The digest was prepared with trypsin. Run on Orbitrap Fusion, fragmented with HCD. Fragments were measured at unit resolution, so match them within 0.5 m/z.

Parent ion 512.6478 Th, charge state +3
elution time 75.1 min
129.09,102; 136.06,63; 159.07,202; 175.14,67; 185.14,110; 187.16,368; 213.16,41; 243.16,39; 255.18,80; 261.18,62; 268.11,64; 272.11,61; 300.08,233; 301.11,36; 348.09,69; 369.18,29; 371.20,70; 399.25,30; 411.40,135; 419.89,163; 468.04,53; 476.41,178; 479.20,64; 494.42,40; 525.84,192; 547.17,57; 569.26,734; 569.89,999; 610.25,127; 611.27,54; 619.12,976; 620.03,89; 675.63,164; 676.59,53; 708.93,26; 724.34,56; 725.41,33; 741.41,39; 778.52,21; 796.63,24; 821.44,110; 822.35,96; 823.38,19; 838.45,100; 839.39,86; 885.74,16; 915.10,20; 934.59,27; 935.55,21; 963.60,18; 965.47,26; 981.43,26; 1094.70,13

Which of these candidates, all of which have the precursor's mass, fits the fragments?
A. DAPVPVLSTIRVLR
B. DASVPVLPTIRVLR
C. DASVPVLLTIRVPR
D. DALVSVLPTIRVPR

The peptide is DALVSVLPTIRVPR (D).

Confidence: secure
Ions assigned: 159.07 (a2) | 175.14 (y1) | 187.16 (b2) | 255.18 (y2-NH3 or y4-H2O++) | 300.08 (b3) | 399.25 (b4) | 419.89 (y7++) | 476.41 (y8++) | 525.84 (y9++) | 569.26 (y10++) | 610.25 (y11-NH3++ or y11-H2O++) | 619.12 (y11++) | 675.63 (y12++) | 724.34 (y6-NH3) | 725.41 (y6-NH3 13C) | 741.41 (y6) | 821.44 (y7-NH3) | 838.45 (y7) | 934.59 (y8-NH3)